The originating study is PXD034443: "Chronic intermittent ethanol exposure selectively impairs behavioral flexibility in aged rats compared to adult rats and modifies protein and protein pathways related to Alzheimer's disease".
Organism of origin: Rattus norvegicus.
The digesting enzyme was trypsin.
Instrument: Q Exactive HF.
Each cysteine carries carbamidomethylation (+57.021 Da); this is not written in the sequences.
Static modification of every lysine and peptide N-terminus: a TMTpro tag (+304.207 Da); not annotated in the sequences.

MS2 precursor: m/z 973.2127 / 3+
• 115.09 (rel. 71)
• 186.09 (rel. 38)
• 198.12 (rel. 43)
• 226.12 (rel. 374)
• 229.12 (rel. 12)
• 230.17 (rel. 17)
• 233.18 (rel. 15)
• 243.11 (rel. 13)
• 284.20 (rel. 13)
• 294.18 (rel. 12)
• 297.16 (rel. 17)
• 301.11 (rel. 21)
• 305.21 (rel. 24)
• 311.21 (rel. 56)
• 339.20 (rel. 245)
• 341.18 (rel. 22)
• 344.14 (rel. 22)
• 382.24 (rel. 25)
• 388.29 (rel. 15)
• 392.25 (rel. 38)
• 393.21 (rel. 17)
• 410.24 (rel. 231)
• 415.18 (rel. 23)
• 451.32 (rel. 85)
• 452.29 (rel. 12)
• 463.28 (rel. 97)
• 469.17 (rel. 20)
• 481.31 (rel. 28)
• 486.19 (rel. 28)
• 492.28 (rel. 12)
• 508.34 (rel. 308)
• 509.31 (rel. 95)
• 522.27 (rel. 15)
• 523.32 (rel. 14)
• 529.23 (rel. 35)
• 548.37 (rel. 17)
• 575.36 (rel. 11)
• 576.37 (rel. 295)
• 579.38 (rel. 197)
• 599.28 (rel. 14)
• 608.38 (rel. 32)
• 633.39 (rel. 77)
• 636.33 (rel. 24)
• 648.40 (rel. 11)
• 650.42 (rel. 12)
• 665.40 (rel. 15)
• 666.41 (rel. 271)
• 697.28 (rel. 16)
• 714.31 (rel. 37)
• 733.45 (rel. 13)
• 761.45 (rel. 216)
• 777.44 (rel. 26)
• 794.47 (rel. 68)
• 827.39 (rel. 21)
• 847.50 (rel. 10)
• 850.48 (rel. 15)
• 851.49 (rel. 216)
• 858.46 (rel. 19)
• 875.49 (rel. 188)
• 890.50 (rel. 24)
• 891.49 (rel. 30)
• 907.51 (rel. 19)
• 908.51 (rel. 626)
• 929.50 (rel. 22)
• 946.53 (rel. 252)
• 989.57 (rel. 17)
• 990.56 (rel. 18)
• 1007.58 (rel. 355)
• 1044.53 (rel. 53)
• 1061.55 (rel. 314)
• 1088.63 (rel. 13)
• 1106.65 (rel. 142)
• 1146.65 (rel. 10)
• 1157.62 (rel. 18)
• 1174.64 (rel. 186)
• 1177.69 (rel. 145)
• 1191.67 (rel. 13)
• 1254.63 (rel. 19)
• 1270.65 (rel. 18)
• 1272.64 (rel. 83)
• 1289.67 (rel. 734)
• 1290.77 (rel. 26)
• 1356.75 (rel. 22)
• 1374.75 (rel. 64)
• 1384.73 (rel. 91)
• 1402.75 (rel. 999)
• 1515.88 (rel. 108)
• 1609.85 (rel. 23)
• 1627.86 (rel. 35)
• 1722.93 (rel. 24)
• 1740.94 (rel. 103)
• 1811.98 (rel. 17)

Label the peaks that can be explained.
int(GQ)	186.09
int(PQ-CO)	198.12
int(PQ)	226.12
int(DL)	229.12
int(QN)	243.11
int(IAV)	284.20
int(NAD)	301.11
intact tag	305.21
int(LPQ)	339.20
int(DLD)	344.14
b(1)	392.25
int(PQIA)	410.24
int(ADLD)	415.18
y(1)	451.32
int(LPQI)	452.29
b(2)	463.28
y(2)	508.34
int(PQIAV)	509.31
a(3)	548.37
b(3)	576.37
y(3)	579.38
int(PQIAVV)	608.38
b(4)	633.39
y(4)-H2O	648.40
y(4)	666.41
a(5)	733.45
b(5)	761.45
y(5)-NH3	777.44
y(5)	794.47
a(6)	847.50
y(6)	851.49
b(6)-NH3	858.46
b(6)	875.49
y(7)-H2O	890.50
y(7)-NH3	891.49
y(7)	908.51
b(7)-NH3	929.50
b(7)	946.53
y(8)-H2O	989.57
y(8)-NH3	990.56
y(8)	1007.58
b(8)-NH3	1044.53
b(8)	1061.55
y(9)-H2O	1088.63
y(9)	1106.65
a(9)	1146.65
b(9)-NH3	1157.62
b(9)	1174.64
y(10)	1177.69
b(10)-NH3	1272.64
b(10)	1289.67
y(11)	1290.77
a(11)	1374.75
b(11)-H2O	1384.73
b(11)	1402.75
y(13)	1515.88
b(13)-H2O	1609.85
b(13)	1627.86
b(14)-H2O	1722.93
b(14)	1740.94
b(15)	1811.98

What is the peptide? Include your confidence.
SAIGQNADLDLPQIAVVGGQSAGK
Confidence: 99%
Could also be: none

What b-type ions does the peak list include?
b1, b2, b3, b4, b5, b6, b7, b8, b9, b10, b11, b13, b14 and b15.

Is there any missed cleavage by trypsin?
The peptide contains none.